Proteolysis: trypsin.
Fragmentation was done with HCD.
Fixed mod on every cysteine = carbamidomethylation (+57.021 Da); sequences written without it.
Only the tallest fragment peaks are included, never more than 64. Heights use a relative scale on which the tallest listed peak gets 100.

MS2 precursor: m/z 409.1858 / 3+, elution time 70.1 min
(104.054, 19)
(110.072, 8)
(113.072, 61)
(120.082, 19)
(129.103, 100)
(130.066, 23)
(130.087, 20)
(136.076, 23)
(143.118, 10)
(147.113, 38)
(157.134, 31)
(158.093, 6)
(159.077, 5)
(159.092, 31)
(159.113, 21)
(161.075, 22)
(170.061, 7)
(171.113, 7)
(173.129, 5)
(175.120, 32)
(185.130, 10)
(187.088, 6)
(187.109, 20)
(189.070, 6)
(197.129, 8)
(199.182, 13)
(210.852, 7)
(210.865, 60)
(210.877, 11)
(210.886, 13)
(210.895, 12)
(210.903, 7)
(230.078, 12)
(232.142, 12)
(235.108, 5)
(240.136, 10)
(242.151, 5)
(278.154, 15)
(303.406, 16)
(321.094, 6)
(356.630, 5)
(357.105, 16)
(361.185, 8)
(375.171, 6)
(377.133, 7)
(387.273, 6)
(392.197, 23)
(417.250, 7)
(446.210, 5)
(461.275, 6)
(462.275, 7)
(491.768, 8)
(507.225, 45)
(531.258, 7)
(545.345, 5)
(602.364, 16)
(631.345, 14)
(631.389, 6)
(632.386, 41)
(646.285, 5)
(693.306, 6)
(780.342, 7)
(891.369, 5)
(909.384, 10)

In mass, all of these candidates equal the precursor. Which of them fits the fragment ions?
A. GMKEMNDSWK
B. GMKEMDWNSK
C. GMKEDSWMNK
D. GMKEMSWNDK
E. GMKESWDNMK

E, namely GMKESWDNMK. Number of matched b and y ions: 5 for A, 5 for B, 6 for C, 5 for D and 9 for E.

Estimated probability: 99%
Fragment ions: immonium M 104.054; y1-H2O 129.103; y1-NH3 130.087; y1 147.113; immonium W 159.092; a2 161.075; b2 189.070; y2 278.154; y3-NH3 375.171; y3 392.197; b4 446.210; y4 507.225; KESW internal 531.258; y5 693.306; y6 780.342; y7-H2O 891.369; y7 909.384